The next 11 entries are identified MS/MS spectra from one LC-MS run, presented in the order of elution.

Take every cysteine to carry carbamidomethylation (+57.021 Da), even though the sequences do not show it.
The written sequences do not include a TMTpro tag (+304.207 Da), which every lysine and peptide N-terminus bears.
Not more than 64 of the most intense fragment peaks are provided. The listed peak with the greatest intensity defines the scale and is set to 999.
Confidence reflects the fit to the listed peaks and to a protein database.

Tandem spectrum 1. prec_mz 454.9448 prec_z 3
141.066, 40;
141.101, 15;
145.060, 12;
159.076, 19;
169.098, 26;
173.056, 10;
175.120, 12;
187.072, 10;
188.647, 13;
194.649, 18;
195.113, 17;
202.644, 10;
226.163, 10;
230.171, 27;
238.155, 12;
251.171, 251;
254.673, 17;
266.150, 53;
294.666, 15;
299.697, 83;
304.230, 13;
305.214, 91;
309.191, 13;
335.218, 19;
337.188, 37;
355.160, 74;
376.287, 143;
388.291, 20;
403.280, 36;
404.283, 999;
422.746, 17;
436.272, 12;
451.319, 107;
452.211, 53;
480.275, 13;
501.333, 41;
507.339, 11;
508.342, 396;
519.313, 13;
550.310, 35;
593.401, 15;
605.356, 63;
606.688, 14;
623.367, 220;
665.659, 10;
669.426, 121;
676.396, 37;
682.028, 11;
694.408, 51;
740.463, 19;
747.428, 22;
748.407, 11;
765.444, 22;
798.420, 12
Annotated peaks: y1 451.319 | y1^2 226.163 | y2 508.342 | y2^2 254.673 | y3 623.367 | y4 694.408 | y5 765.444 | y7^2 480.275 | b1 404.283 | b2 501.333 | b4 669.426 | b5 740.463 | y3-H2O 605.356 | y4-H2O 676.396 | y5-H2O 747.428 | y5-NH3 748.407 | y6-H2O^2 422.746 | a1 376.287 | internal PA-CO 141.101 | internal DG-CO 145.060 | internal AD-CO 159.076 | internal PA 169.098 | internal DG 173.056 | internal AD 187.072 | internal PP 195.113 | internal PPA 266.150 | internal PPAA 337.188 | internal PAAD 355.160 | internal PPAAD 452.211 | tag ion 305.214
Candidates:
  VPPAADGK | confident, 99%
PTMs: only the fixed ones; Molecular formula: C49[13C]14H105N11[15N]4O17; Mass error: -2.8 ppm; Cleavages seen: 7 of 7; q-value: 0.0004; From protein: Cell cycle exit and neuronal differentiation protein 1 (CEND1, Q8N111); Position in protein: 26-33; Stretches of unproven order: none

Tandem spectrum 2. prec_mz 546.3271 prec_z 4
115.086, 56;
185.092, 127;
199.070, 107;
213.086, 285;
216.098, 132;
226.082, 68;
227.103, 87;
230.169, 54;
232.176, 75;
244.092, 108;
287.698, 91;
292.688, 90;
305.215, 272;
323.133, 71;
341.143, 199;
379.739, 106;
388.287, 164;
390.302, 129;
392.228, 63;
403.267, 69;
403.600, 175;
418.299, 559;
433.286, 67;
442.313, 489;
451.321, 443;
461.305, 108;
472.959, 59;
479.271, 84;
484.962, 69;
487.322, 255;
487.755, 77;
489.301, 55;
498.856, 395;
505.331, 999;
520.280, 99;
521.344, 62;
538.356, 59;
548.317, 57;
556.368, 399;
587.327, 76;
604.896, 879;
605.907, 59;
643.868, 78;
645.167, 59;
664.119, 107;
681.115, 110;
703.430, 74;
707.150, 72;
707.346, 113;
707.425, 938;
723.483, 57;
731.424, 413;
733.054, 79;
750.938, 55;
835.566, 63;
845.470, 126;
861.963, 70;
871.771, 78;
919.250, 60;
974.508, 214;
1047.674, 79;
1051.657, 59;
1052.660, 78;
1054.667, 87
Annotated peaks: y1 451.321 | y2^2 442.313 | y3^2 498.856 | y4^2 556.368 | y5^2 604.896 | y5^3 403.600 | b1 418.299 | b2 505.331 | b4 731.424 | b5 845.470 | b6 974.508 | b2-H2O 487.322 | a1 390.302 | a4 703.430 | internal SP 185.092 | internal PD 213.086 | internal EN-CO 216.098 | internal EN-H2O 226.082 | internal PE 227.103 | internal EN 244.092 | internal PEN-H2O 323.133 | internal PEN 341.143 | tag ion 305.215
Candidates:
  LSPENEPDLKK | confident, 99%
PTMs: only the fixed ones; Molecular formula: C79[13C]21H167N17[15N]6O29; Mass error: -1.5 ppm; Cleavages seen: 9 of 10; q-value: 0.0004; From protein: Ubiquitin-protein ligase E3C (UBE3C, Q15386); Position in protein: 740-750; Stretches of unproven order: P3-E4

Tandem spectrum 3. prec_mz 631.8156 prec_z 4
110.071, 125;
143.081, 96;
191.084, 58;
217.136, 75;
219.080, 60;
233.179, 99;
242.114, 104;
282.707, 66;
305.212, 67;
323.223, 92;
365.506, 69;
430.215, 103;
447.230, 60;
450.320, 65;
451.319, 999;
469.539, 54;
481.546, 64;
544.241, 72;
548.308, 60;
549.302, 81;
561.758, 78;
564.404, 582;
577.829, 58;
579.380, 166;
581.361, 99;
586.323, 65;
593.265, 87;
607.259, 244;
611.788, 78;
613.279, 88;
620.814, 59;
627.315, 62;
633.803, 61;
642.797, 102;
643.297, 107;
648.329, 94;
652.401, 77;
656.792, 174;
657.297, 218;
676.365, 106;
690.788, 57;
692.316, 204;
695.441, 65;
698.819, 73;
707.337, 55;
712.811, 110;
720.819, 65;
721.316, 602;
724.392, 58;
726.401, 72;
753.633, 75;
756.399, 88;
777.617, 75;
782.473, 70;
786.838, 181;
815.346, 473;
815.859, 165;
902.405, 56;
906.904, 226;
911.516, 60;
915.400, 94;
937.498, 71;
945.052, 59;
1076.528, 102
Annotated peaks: y1 451.319 | y2 564.404 | y2^2 282.707 | y3 695.441 | y4 782.473 | b4 756.399 | b5^2 447.230 | b7^2 607.259 | b8^2 656.792 | b9^2 721.316 | b10^2 786.838 | b11^2 815.346 | b13^2 915.400 | b9-NH3^2 712.811 | b13-NH3^2 906.904 | precursor-H2O^4 627.315 | internal SM-CO 191.084 | internal SM 219.080 | imm H 110.071 | tag ion 305.212 | b8^2 13C 657.297
Candidates:
  QDHAHCCVEMGLSMIK | confident, 99%
PTMs: only the fixed ones; Molecular formula: C93[13C]14H176N26[15N]4O31S4; Mass error: -0.7 ppm; Cleavages seen: 11 of 15; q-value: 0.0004; From protein: Adenylate cyclase type 8 (ADCY8, P40145); Position in protein: 476-491; Stretches of unproven order: Q1-A4

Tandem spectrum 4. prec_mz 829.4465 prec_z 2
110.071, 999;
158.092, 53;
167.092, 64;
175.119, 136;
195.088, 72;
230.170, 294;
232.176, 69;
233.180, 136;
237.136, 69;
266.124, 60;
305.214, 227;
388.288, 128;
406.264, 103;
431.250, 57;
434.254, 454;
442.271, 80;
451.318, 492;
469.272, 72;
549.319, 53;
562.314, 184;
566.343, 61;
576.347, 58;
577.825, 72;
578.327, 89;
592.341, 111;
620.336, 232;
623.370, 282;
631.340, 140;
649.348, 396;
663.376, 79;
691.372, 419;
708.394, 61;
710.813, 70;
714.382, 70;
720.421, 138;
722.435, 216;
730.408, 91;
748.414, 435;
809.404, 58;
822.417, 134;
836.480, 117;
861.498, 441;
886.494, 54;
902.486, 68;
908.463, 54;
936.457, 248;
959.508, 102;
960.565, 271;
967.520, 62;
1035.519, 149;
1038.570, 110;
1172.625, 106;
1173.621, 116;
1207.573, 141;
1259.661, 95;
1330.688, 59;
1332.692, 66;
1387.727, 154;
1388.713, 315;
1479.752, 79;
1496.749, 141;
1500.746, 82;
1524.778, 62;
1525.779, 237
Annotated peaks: y1 451.318 | y2 566.343 | y3 623.370 | y4 722.435 | y5 836.480 | y6 967.520 | y7 1038.570 | b1 434.254 | b2 620.336 | b3 691.372 | b4 822.417 | b5 936.457 | b6 1035.519 | b8 1207.573 | y2-NH3 549.319 | a1 406.264 | a2 592.341 | a3 663.376 | a5 908.463 | tag ion 305.214
Candidates:
  EWAMNVGDK | confident, 99%
PTMs: only the fixed ones; Molecular formula: C61[13C]14H118N14[15N]4O21S; Mass error: -0.4 ppm; Cleavages seen: 8 of 8; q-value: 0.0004; From protein: Catechol O-methyltransferase (COMT, P21964); Position in protein: 87-95; Stretches of unproven order: none
Looks chimeric with: AGESVLVHGASGGVGLAACQIAR (3+), giving y1 175.119 | b3 562.314 | b4 649.348 | b5 748.414 | b6 861.498 | y8 902.486 | y9 959.508 | b7 960.565 | y12 1172.625 | y14 1330.688 | y16 1524.778

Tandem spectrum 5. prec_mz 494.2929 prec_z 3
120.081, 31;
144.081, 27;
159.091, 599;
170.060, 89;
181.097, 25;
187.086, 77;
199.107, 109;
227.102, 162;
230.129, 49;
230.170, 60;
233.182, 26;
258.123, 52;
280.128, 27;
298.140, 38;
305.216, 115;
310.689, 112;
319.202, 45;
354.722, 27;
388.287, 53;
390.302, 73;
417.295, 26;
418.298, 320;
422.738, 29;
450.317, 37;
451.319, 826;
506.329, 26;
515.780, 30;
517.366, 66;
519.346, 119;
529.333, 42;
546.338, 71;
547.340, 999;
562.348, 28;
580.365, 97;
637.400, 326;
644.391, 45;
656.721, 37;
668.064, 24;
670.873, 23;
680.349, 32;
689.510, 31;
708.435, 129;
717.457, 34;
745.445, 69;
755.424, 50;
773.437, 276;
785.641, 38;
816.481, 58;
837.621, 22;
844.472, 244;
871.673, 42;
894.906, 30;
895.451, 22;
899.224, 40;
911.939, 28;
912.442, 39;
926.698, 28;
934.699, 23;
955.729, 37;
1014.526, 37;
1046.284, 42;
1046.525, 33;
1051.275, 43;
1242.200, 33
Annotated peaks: y1 451.319 | y2 637.400 | y2^2 319.202 | y3 708.435 | y3^2 354.722 | b1 418.298 | b2 547.340 | b3 644.391 | b4 773.437 | b5 844.472 | y2-NH3^2 310.689 | b2-H2O 529.333 | b4-H2O 755.424 | a1 390.302 | a2 519.346 | a4 745.445 | a5 816.481 | internal EP-CO 199.107 | internal EP 227.102 | internal AW-CO 230.129 | internal AW 258.123 | internal PEA-H2O 280.128 | internal PEA 298.140 | imm W 159.091 | tag ion 305.216
Candidates:
  LEPEAWK | confident, 99%
PTMs: only the fixed ones; Molecular formula: C57[13C]14H111N11[15N]4O18; Mass error: -0.9 ppm; Cleavages seen: 6 of 6; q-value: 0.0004; Stretches of unproven order: none

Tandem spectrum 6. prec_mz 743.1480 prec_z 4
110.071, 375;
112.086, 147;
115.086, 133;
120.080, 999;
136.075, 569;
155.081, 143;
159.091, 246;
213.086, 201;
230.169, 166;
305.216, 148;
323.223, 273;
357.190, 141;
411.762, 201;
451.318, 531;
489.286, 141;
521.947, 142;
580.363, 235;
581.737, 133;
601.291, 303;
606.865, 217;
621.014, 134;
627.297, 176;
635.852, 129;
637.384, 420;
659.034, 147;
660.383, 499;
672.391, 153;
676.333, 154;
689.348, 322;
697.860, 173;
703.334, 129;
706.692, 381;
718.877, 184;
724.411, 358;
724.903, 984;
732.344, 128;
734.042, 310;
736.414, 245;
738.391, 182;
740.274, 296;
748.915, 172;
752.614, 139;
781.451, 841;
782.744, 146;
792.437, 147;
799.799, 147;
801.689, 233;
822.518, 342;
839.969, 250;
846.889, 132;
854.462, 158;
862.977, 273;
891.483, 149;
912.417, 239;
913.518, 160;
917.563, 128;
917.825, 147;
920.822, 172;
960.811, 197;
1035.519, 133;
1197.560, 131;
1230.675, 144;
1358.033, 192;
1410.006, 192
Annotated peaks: y1 451.318 | y2 580.363 | y3 637.384 | y4 724.411 | b5 822.518 | b5^2 411.762 | b10^2 660.383 | b11^2 724.903 | b12^2 781.451 | b13^2 862.977 | imm H 110.071 | imm F 120.080 | imm Y 136.075 | tag ion 305.216
Candidates:
  GPLLHISPAEELYFGSTESGEK | probable, 90%
PTMs: only the fixed ones; Molecular formula: C122[13C]14H211N27[15N]4O42; Mass error: -1.7 ppm; Cleavages seen: 9 of 21; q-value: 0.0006; From protein: Motile sperm domain-containing protein 2 (MOSPD2, Q8NHP6); Position in protein: 325-346; Stretches of unproven order: G1-H5, I6-E10, F14-E18

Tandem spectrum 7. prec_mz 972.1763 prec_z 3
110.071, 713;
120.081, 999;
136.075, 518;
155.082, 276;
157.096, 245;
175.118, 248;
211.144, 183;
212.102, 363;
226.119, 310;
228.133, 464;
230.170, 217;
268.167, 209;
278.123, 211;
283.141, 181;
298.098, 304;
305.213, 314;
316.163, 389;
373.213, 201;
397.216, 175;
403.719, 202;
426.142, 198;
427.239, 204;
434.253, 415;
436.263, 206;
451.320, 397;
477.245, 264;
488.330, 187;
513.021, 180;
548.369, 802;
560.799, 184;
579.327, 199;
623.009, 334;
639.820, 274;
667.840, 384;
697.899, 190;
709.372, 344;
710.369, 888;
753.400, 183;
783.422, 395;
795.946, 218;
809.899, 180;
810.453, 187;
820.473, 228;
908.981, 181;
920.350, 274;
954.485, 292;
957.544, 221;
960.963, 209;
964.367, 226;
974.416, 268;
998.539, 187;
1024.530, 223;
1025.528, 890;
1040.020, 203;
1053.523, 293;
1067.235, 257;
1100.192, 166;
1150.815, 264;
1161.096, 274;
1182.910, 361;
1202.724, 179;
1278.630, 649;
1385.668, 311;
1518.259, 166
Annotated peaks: y1 451.320 | y2 548.369 | y6 1053.523 | y8 1278.630 | y8^2 639.820 | b1 434.253 | b3 710.369 | b5 954.485 | b6 1025.528 | internal PFA 316.163 | imm F 120.081 | tag ion 305.213
Candidates:
  EEFPFALGVQTLPQTCDEPK | probable, 90%
PTMs: only the fixed ones; Molecular formula: C119[13C]14H206N26[15N]4O40S; Mass error: -0.3 ppm; Cleavages seen: 8 of 19; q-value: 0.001; From protein: Alpha-2-macroglobulin (A2M, P01023); Position in protein: 1337-1356; Stretches of unproven order: E2-F3, P4-F5, L7-L12, P13-Q14, T15-E18

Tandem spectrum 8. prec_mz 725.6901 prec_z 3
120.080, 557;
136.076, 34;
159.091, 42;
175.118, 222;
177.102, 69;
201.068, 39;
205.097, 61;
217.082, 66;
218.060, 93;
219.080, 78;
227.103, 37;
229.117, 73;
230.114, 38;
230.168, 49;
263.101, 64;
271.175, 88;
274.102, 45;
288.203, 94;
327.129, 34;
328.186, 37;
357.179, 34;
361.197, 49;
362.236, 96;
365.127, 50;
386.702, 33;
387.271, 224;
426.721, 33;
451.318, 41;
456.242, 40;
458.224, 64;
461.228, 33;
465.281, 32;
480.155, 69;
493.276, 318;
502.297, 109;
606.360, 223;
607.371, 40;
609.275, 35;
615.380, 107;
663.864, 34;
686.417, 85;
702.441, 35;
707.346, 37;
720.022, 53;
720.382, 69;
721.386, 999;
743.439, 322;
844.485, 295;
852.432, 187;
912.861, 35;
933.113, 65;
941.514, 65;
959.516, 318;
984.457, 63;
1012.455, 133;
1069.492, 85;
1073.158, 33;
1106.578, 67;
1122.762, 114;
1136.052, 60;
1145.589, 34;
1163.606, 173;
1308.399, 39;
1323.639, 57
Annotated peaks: y1 175.118 | y2 288.203 | y3 387.271 | y4 502.297 | y5 615.380 | y6 686.417 | y7 743.439 | y8 844.485 | y9 959.516 | y10 1106.578 | y11 1163.606 | y12 1323.639 | b1 362.236 | b2 493.276 | b3 606.360 | b4 721.386 | b5 852.432 | b6 1012.455 | b7 1069.492 | y2-NH3 271.175 | y9-H2O 941.514 | y11-H2O 1145.589 | a2 465.281 | a6 984.457 | precursor-NH3^3 720.022 | internal GF-CO 177.102 | internal GF 205.097 | internal DT 217.082 | internal CG 218.060 | internal LD 229.117 | internal TGA 230.114 | internal FD 263.101 | internal DTG 274.102 | internal LDV 328.186 | internal GALD 357.179 | internal CGF 365.127 | internal CGFD 480.155 | imm F 120.080
Candidates:
  GMLDMCGFDTGALDVIR | confident, 99%
PTMs: only the fixed ones; Molecular formula: C86[13C]7H152N22[15N]2O29S3; Mass error: -0.5 ppm; Cleavages seen: 16 of 16; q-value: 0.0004; From protein: RNA-binding protein RO60 (RO60, P10155); Position in protein: 515-531; Stretches of unproven order: none

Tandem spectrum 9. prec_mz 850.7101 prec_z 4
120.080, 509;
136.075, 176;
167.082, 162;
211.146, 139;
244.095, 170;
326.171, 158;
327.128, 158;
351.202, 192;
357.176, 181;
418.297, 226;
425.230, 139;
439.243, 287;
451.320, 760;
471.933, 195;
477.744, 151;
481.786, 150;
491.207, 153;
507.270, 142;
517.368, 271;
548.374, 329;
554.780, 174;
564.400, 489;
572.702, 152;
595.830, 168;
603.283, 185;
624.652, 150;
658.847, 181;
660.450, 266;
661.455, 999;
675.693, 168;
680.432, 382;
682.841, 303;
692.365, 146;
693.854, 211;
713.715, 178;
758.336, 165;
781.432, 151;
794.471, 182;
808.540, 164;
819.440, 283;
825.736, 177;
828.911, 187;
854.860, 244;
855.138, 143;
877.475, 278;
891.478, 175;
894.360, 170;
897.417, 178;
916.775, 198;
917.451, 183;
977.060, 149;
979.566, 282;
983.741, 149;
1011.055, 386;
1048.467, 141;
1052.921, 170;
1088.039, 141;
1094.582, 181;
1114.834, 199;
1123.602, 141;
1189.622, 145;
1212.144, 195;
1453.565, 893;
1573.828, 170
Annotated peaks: y1 451.320 | y2 564.400 | y3 661.455 | y4 808.540 | b1 418.297 | b2 517.368 | b3 680.432 | b4 794.471 | b6 979.566 | b7 1094.582 | b5-NH3 891.478 | internal ADG 244.095 | internal DPI 326.171 | internal EIN 357.176 | imm F 120.080 | imm Y 136.075
Candidates:
  IVYNNADGTEINEVEVDPITTFPLK | probable, 90%
PTMs: only the fixed ones; Molecular formula: C141[13C]14H245N31[15N]4O49; Mass error: +0.2 ppm; Cleavages seen: 10 of 24; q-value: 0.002; From protein: Collagen alpha-1(XIV) chain (COL14A1, Q05707); Position in protein: 567-591; Stretches of unproven order: N5-A6, G8-T21

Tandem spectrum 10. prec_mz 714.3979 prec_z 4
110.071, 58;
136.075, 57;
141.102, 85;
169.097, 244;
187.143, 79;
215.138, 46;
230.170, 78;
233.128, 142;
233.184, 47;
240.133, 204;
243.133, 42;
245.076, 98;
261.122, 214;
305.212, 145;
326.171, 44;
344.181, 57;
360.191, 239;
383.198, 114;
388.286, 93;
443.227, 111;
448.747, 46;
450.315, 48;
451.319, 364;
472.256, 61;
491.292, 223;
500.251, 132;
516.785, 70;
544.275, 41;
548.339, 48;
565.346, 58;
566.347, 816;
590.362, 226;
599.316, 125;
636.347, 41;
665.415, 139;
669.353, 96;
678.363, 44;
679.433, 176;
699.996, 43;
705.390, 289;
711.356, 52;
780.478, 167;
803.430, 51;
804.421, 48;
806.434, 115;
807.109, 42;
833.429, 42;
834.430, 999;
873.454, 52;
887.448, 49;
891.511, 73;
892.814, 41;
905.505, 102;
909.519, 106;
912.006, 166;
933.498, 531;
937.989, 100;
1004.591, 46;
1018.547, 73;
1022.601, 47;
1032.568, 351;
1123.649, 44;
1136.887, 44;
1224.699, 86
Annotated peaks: y1 451.319 | y2 566.347 | y3 679.433 | y4 780.478 | y5 909.519 | y6 1022.601 | y7 1123.649 | y8 1224.699 | y14^2 912.006 | b1 491.292 | b2 590.362 | b3 705.390 | b4 834.430 | b5 933.498 | b6 1032.568 | y2-H2O 548.339 | y5-H2O 891.511 | y6-H2O 1004.591 | a4 806.434 | a5 905.505 | internal PA-CO 141.102 | internal PA 169.097 | internal TL-CO 187.143 | internal TL 215.138 | internal PY-CO 233.128 | internal PAA 240.133 | internal LE 243.133 | internal DE 245.076 | internal PY 261.122 | internal TLE-H2O 326.171 | internal TLE 344.181 | internal PYV 360.191 | internal PAAPY 500.251 | internal PAAPYV 599.316 | imm Y 136.075 | tag ion 305.212
Candidates:
  WVDEVVPAAPYVTTLETLDK | confident, 99%
PTMs: only the fixed ones; Molecular formula: C120[13C]14H210N24[15N]4O39; Mass error: -1.3 ppm; Cleavages seen: 14 of 19; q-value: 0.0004; From protein: Ethanolamine-phosphate cytidylyltransferase (PCYT2, Q99447); Position in protein: 85-104; Stretches of unproven order: P7-V12

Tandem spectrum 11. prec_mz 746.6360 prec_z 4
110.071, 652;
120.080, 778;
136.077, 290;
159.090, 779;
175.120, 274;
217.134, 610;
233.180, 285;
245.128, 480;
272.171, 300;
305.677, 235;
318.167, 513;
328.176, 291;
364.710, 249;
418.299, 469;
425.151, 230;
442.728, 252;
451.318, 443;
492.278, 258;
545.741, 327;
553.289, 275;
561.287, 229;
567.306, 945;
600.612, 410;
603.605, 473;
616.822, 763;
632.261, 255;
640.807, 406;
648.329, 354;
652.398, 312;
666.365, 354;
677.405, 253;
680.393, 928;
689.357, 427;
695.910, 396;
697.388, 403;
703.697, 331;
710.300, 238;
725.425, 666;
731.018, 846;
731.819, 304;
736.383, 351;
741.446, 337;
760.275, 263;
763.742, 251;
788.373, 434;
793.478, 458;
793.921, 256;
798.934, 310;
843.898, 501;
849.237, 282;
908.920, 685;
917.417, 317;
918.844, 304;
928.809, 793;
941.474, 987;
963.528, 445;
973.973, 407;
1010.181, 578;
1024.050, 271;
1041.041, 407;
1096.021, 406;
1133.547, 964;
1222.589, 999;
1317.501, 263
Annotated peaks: y1 175.120 | y2 272.171 | y10^2 616.822 | y13^2 788.373 | y15^2 917.417 | y16^2 973.973 | y18^2 1096.021 | y18^3 731.018 | b2 567.306 | b3 680.393 | b4 793.478 | y14-H2O^2 843.898 | y15-NH3^2 908.920 | a3 652.398 | imm F 120.080
Candidates:
  DFLLPFLEEPMDTEADLQFRPR | probable, 90%
PTMs: only the fixed ones; Molecular formula: C130[13C]7H208N30[15N]2O40S; Mass error: +0.9 ppm; Cleavages seen: 9 of 21; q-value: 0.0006; From protein: 26S proteasome non-ATPase regulatory subunit 3 (PSMD3, O43242); Position in protein: 129-150; Stretches of unproven order: D1-F2, P5-F6, P10-D12, T13-R20

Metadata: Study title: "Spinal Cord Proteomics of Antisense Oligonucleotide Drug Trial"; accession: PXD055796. Sample source (organism): Homo sapiens. Recorded for this sample: run type: fraction series; material: spinal cord tissue; extract: high-pH reversed-phase peptide fraction; fraction: 86. The protein sample was treated with trypsin for digestion. Spectra were acquired by HCD fragmentation; the instrument was Orbitrap Astral.